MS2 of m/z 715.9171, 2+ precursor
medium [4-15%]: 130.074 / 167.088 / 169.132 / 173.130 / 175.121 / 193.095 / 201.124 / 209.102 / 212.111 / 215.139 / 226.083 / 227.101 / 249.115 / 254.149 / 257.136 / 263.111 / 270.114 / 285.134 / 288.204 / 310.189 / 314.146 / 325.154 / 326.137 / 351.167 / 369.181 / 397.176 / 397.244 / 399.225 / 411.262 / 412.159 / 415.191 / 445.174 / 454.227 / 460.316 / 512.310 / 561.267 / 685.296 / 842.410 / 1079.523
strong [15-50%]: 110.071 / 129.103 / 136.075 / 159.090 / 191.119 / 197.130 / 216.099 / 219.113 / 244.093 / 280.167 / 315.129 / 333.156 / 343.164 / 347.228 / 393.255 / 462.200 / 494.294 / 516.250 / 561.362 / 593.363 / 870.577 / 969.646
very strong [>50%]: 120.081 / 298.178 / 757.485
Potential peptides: {"FANEVIPVTITVK": 0.99}
Modified residues: none | Chemical formula: C67H111N15O19 | Theoretical neutral mass: 1429.8181 Da | Backbone bonds with an ion: 8 of 12 | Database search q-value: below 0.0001 | From protein: Acetyl-CoA acetyltransferase, mitochondrial (ACAT1, G1SIJ2) | Position in protein: 231-243 | Organism: Oryctolagus cuniculus | Observed mass: 1429.820 Da | Residues whose order the peaks leave open: F1-A2, P7-V8, T11-K13
Marked peaks: 120.081 (imm(F)), 129.103 (y_1-H2O), 191.119 (a_2), 219.113 (b_2), 280.167 (internal-PVT-H2O), 298.178 (internal-PVT), 315.129 (internal-ANE), 325.154 (internal-NEV-H2O), 333.156 (b_3), 343.164 (internal-NEV), 347.228 (y_3), 411.262 (internal-IPVT), 445.174 (b_4-NH3), 460.316 (y_4), 462.200 (b_4), 512.310 (internal-PVTIT), 561.267 (b_5), 561.362 (y_5), 757.485 (y_7), 870.577 (y_8), 969.646 (y_9)

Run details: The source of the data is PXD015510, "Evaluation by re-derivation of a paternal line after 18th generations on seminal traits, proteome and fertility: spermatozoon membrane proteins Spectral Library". Taxonomy: Oryctolagus cuniculus cuniculus. Conditions of this sample: strain: paternal line R; material: spermatozoa. The protease used was trypsin. Source instrument: TripleTOF 5600.